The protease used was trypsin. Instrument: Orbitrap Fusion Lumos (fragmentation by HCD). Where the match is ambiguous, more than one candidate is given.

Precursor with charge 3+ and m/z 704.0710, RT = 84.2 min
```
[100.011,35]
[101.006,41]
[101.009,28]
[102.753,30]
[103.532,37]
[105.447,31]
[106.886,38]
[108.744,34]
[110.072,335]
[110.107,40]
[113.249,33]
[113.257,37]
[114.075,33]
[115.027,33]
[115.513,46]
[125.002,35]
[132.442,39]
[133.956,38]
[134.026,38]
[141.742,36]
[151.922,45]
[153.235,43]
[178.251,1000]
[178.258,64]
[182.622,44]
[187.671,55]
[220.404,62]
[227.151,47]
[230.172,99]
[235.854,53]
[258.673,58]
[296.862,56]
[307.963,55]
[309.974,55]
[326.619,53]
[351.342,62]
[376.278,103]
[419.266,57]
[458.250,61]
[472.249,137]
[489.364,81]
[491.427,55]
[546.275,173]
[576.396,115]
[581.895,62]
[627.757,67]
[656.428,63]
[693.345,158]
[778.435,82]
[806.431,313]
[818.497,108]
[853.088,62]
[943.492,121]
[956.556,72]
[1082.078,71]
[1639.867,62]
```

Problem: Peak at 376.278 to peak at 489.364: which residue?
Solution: Spacing 113.086 -> leucine or isoleucine (L/I), residue mass 113.084.

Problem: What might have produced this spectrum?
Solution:
#1 (tmt)-SNDFLHLVHNQSLK(tmt) - 99%

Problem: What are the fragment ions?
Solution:
mz,ion
376.278,y1
489.364,y2
576.396,y3
818.497,y5
546.275,b3
693.345,b4
806.431,b5
943.492,b6
472.249,b6^2
778.435,a5
110.072,immonium H
230.172,intact tag

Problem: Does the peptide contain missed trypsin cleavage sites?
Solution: Missed sites: 0.

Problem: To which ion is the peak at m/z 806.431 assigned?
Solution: For m/z 806.431, the assignment is b5: the first 5 residues (SNDFL), charge 1+.